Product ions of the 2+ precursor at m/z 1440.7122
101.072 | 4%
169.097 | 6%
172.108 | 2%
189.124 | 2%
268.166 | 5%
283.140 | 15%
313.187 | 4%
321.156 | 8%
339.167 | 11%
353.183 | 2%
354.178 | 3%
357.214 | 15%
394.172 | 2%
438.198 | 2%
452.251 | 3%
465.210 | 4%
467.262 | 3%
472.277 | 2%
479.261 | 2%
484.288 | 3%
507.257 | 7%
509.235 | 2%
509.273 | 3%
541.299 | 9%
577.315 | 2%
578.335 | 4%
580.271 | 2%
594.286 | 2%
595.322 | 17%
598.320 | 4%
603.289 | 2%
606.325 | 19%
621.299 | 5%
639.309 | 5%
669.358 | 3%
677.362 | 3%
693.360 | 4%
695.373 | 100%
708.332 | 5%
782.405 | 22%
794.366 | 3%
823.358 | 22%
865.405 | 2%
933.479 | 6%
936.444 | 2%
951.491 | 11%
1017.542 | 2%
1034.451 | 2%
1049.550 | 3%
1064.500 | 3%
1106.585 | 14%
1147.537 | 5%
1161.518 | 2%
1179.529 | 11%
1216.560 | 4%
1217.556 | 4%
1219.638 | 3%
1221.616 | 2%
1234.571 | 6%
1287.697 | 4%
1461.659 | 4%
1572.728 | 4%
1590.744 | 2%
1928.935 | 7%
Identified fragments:
| m/z | ion |
|---|---|
| 189.124 | y2 |
| 357.214 | y4 |
| 541.299 | y6 |
| 598.320 | y7 |
| 695.373 | y8 |
| 782.405 | y9 |
| 1106.585 | y12 |
| 1221.616 | y13 |
| 1928.935 | y20 |
| 313.187 | b3 |
| 467.262 | b5 |
| 595.322 | b6 |
| 951.491 | b10 |
| 677.362 | y8-H2O |
| 577.315 | b6-H2O |
| 933.479 | b10-H2O |
| 169.097 | internal-PA |
| 268.166 | internal-PAV |
| 283.140 | internal-QPG |
| 339.167 | internal-SPGP |
| 353.183 | internal-PSPA |
| 438.198 | internal-PPQD |
| 452.251 | internal-PSPAV |
| 507.257 | internal-PGPSPA |
| 509.235 | internal-PPQDA |
| 509.273 | internal-PNLSP |
| 580.271 | internal-PPQDAA |
| 101.072 | immonium Q |
Leading candidate: ALQPGQPGTTPPQDAAQDPNLSPGPSPAVA picked at isotope +1 [fairly high]
Modified residues: none
Chemical formula: C124H195N35O44
Calculated mass: 2878.4097 Da
Explained intensity: 63%
Backbone bonds with an ion: 12 of 29
Observed mass: 2879.410 Da (M+1 peak)
Order taken from the database: A1-Q3, P4-G5, P7-T10, P11-Q17, P19-L21, P25-S26, P27-A28, V29-A30

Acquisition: The specimen is from Homo sapiens. Sample conditions: material: kidney tissue; method: LC-MS/MS, Q Exactive HF. Dissociation method: HCD.